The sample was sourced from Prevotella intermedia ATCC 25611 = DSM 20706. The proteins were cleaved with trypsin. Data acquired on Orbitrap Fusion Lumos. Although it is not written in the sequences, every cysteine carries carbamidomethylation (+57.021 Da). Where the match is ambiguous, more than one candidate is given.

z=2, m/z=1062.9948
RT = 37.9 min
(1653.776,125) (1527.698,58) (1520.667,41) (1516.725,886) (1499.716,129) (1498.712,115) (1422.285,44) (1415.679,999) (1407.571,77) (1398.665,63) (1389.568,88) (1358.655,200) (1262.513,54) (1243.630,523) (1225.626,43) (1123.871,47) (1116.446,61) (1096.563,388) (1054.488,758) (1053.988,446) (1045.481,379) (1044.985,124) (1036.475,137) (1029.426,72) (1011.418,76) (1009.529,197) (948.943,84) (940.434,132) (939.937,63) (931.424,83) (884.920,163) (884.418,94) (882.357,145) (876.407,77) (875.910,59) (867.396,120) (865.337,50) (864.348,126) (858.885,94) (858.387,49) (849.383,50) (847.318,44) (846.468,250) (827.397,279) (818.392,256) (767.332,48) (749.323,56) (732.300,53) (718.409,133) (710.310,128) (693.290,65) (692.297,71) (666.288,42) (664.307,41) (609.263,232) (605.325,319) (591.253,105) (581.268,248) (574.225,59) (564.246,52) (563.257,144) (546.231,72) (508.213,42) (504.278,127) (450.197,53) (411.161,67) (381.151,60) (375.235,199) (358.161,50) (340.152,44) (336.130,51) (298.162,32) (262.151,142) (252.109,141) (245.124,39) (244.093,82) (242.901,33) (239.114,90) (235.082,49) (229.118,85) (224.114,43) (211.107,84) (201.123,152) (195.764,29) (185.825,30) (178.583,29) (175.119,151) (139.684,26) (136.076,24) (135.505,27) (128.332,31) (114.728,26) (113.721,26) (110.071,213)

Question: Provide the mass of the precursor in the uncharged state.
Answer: Result 2123.975 Da; calc: (m/z − 1.00728) × 2.

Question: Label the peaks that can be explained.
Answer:
- y1+, 175.119
- y2+, 262.151
- y3+, 375.235
- y4+, 504.278
- y5+, 605.325
- y6+, 718.409
- y7+, 846.468
- y8+, 1009.529
- y9+, 1096.563
- y10+, 1243.630
- y11+, 1358.655
- y12+, 1415.679
- y13+, 1516.725
- y14+, 1653.776
- y14++, 827.397
- y15++, 884.418
- y16++, 948.943
- b2+, 229.118
- b3+, 358.161
- b5+, 609.263
- b6+, 710.310
- b7+, 767.332
- b8+, 882.357
- b9+, 1029.426
- b12+, 1407.571
- b13+, 1520.667
- y2-NH3+, 245.124
- y10-H2O+, 1225.626
- y12-NH3+, 1398.665
- y13-H2O+, 1498.712
- y14-H2O++, 818.392
- y15-NH3++, 875.910
- y16-H2O++, 939.937
- y16-NH3++, 940.434
- b2-H2O+, 211.107
- b3-H2O+, 340.152
- b5-H2O+, 591.253
- b6-H2O+, 692.297
- b6-NH3+, 693.290
- b7-H2O+, 749.323
- b8-H2O+, 864.348
- b8-NH3+, 865.337
- b9-H2O+, 1011.418
- b12-H2O+, 1389.568
- a2+, 201.123
- a5+, 581.268
- precursor-H2O++, 1053.988
- precursor-NH3++, 1054.488
- internal-NH-CO, 224.114
- internal-HT, 239.114
- internal-EN, 244.093
- internal-NH, 252.109
- internal-ENH, 381.151
- internal-HTGD, 411.161
- immonium H, 110.071
- immonium Y, 136.076
- y15-NH3++ isotope, 876.407
- y15++ isotope, 884.920
- y13-H2O+ isotope, 1499.716

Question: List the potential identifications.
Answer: EVENHTGDFSYQITEISR
Probability: 0.99

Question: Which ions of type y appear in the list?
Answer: y1, y2, y3, y4, y5, y6, y7, y8, y9, y10, y11, y12, y13, y14, y15 and y16.

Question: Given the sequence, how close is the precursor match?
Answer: With a calculated m/z of 1062.9953, the error comes to -0.4 ppm.

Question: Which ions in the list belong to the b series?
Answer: b2, b3, b5, b6, b7, b8, b9, b12 and b13.

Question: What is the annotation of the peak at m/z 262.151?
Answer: m/z 262.151 is due to y2+, that is, the last 2 residues (SR), charge 1+.